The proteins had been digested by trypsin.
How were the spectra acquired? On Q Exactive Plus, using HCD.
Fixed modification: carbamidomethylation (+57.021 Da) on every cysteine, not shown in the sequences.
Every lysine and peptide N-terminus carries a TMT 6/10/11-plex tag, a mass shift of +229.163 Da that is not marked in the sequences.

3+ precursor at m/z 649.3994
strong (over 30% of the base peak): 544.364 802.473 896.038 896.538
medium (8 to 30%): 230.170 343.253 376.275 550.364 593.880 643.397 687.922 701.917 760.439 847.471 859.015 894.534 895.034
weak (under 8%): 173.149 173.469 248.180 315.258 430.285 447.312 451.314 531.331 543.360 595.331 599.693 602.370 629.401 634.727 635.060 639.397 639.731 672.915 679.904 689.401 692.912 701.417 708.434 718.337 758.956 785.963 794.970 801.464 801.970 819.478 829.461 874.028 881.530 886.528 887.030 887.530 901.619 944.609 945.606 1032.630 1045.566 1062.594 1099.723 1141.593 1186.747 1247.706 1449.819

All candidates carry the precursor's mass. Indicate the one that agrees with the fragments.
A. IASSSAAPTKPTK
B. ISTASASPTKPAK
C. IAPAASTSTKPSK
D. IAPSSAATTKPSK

ISTASASPTKPAK, listed as B.

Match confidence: 0.99
Labelled peaks: intact tag (230.170) | a1 (315.258) | b1 (343.253) | y1 (376.275) | b2 (430.285) | y2 (447.312) | y4++ (451.314) | b3 (531.331) | y3 (544.364) | y6++ (550.364) | y7++ (593.880) | b4 (602.370) | y8++ (629.401) | p-H2O+++ (643.397) | y9++ (672.915) | b5 (689.401) | b10-H2O++ (692.912) | b10++ (701.917) | y10++ (708.434) | y11++ (758.956) | b6 (760.439) | b12++ (785.963) | y12++ (802.473) | a7 (819.478) | b7-H2O (829.461) | b7 (847.471) | y4 (901.619) | b9 (1045.566) | y6 (1099.723) | y7 (1186.747)